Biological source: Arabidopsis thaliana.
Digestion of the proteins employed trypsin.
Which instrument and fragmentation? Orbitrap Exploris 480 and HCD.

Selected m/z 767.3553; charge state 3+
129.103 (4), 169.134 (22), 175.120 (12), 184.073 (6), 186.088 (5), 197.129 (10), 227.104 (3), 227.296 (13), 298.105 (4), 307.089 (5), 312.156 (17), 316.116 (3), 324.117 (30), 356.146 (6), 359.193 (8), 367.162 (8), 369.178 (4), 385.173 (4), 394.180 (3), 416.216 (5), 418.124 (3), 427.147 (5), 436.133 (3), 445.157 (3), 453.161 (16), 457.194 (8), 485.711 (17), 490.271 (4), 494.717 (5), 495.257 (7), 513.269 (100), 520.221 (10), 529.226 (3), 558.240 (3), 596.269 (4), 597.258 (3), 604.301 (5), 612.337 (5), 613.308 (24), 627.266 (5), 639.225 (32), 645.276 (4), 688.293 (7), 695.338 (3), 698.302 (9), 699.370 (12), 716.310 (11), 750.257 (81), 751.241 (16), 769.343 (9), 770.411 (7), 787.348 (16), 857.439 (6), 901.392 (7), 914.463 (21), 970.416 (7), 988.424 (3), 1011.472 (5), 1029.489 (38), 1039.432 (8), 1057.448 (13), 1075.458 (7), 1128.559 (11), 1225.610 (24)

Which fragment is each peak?
| m/z | ion |
|---|---|
| 359.193 | y3 |
| 416.216 | y4 |
| 513.269 | y5 |
| 612.337 | y6 |
| 699.370 | y7 |
| 770.411 | y8 |
| 857.439 | y9 |
| 914.463 | y10 |
| 1029.489 | y11 |
| 1128.559 | y12 |
| 1225.610 | y13 |
| 613.308 | y13^2 |
| 457.194 | b4 |
| 558.240 | b5 |
| 645.276 | b6 |
| 716.310 | b7 |
| 787.348 | b8 |
| 901.392 | b9 |
| 988.424 | b10 |
| 1075.458 | b11 |
| 129.103 | y1-H2O |
| 495.257 | y5-H2O |
| 1011.472 | y11-H2O |
| 604.301 | y13-H2O^2 |
| 627.266 | b6-H2O |
| 698.302 | b7-H2O |
| 769.343 | b8-H2O |
| 970.416 | b10-H2O |
| 1057.448 | b11-H2O |
| 169.134 | PV-CO internal |
| 186.088 | AN internal |
| 197.129 | PV internal |
| 227.104 | PE internal |
| 312.156 | PVD internal |
| 356.146 | PEE internal |
| 367.162 | PGPD internal |
| 369.178 | PVDG internal |

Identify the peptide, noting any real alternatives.
TPEETSAANSSPVDGSASVPGPDK
Match probability: 98%